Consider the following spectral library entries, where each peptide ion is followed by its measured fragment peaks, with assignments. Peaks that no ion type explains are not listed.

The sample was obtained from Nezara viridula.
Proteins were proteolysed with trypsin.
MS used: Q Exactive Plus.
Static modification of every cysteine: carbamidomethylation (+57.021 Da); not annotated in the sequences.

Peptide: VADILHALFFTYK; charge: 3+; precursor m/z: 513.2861
"1026.533","68" y8; "889.481","96" y7; "719.891","38" y12^2; "570.316","28" y9^2; "310.176","22" y2; "171.112","32" b2; "147.112","30" y1; "143.118","100" a2; "136.076","28" immonium Y; "130.086","25" y1-NH3;
"129.102","25" y1-H2O; "120.081","27" immonium F; "110.072","79" immonium H
Reliability: confident

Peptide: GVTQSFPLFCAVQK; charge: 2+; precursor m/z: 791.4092
"1196.610","25" y10; "1109.584","21" y9; "962.510","100" y8; "865.461","6" y7; "752.373","12" y6; "688.349","14" internal-PLFCAV; "605.306","14" y5; "602.293","7" b6-H2O; "589.278","8" internal-PLFCA; "481.759","3" y8^2;
"478.213","2" internal-FCAV; "473.238","3" b5; "455.223","3" b5-H2O; "445.277","6" y4; "379.140","2" internal-FCA; "374.239","5" y3; "368.191","5" b4-H2O; "358.212","2" internal-FPL; "317.145","3" internal-TQS; "299.134","7" internal-TQS-H2O;
"275.170","9" y2; "258.143","12" b3; "257.160","7" y2-H2O; "240.134","5" b3-H2O; "230.113","37" internal-TQ; "216.097","7" internal-QS; "212.103","3" internal-TQ-H2O; "211.143","2" internal-PL; "157.097","14" b2; "147.112","5" y1;
"129.102","21" a2; "120.081","12" immonium F
Reliability: confident